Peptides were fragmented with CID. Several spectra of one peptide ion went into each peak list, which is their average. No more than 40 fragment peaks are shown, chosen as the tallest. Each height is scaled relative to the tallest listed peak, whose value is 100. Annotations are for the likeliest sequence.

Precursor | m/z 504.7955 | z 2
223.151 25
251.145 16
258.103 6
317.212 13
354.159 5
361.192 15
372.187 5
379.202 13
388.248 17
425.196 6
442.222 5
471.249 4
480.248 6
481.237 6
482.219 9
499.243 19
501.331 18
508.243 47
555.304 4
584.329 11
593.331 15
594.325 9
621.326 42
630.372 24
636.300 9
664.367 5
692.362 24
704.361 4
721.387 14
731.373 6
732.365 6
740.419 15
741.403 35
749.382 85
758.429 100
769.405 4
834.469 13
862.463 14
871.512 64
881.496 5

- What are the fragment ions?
  758.43 → y7
749.38 → b7
871.51 → y8
508.24 → b4
621.33 → b5
741.40 → y7-NH3
223.15 → a2
630.37 → y6
692.36 → b6
501.33 → y5
388.25 → y4
251.15 → b2
593.33 → a5
740.42 → y7-H2O
361.19 → b3-H2O
862.46 → b8
721.39 → a7
379.20 → b3
834.47 → a8
317.21 → y3
594.33 → a5 M+1
258.10 → internal QE
480.25 → a4
731.37 → b7-H2O
442.22 → internal QELA
664.37 → a6

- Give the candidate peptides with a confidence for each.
  HIQELAGIK
Conf.: confident

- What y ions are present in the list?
  y3, y4, y5, y6, y7 and y8.

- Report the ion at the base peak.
  Identity of m/z 758.429: y7 - the last 7 residues (QELAGIK), charge 1+.

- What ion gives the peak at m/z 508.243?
  Ion: b4. m/z: 508.243. Corresponds to the first 4 residues (HIQE), charge 1+.